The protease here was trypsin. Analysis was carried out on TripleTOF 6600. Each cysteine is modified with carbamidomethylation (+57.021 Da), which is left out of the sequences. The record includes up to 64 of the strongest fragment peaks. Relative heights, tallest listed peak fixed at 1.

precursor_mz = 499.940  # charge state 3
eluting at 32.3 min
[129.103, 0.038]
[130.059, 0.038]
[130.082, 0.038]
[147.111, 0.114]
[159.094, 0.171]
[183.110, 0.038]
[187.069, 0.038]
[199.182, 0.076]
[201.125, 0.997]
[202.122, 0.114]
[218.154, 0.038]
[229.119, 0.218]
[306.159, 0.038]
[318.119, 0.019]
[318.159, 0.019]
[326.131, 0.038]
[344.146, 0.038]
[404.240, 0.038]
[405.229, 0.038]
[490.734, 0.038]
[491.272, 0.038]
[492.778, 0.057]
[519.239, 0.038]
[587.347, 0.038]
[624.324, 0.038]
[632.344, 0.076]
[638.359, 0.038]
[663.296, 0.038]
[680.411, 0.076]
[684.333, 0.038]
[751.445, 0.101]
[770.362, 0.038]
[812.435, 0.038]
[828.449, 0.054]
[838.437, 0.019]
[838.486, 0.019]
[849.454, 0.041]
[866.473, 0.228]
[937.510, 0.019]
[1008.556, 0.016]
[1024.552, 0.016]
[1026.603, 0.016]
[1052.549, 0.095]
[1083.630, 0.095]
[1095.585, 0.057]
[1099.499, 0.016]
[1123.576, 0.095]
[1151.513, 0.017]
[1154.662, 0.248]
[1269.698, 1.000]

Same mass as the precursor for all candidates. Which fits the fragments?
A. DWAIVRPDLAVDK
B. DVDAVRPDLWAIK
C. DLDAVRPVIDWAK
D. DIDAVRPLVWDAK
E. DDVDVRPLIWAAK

Answer: C
b and y ion matches: 1 for A, 1 for B, 11 for C, 9 for D and 2 for E.

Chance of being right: 99%
Assignments: 129.103 (y1-18), 147.111 (y1), 159.094 (immonium W), 187.069 (DA internal), 201.125 (a2), 218.154 (y2), 229.119 (b2), 326.131 (b3-18), 344.146 (b3), 492.778 (y8^2), 632.344 (y5), 828.449 (y7), 849.454 (b8-17), 866.473 (b8), 1083.630 (y9), 1154.662 (y10), 1269.698 (y11)